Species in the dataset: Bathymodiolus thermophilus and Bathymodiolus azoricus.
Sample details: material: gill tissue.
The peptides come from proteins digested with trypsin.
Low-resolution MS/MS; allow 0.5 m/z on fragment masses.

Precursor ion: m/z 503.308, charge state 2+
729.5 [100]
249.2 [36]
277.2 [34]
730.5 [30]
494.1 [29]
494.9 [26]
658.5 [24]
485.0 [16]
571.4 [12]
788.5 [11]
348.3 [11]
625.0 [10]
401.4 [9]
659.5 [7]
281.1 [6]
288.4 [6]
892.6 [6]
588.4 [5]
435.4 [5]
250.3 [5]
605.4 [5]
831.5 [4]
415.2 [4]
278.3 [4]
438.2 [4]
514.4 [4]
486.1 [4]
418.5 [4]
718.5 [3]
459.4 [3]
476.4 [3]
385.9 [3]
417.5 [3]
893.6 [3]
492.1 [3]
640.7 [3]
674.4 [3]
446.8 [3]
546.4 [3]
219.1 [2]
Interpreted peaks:
y2 +IR	288.4
y3 +I	401.4
y4 +L	514.4
y5 +G	571.4
y6 +S	658.5
y7 +A	729.5
y8 +Y	892.6
b2 +IY	277.2
b3 +A	348.3
b4 +S	435.4
b6 +GL	605.4
b7 +I	718.5
b8 +I	831.5
a2	249.2
p-H2O++	494.1
y6 iso1	659.5
y7 iso1	730.5
y8 iso1	893.6
Call: IYASGLIIR (secure)
Modifications: none
Chemical formula: C47H80N12O12
Calculated monoisotopic mass: 1004.6019 Da
Backbone bonds with an ion: 8 of 8
Measured neutral mass: 1004.601 Da
Order not fixed by the main ion series: none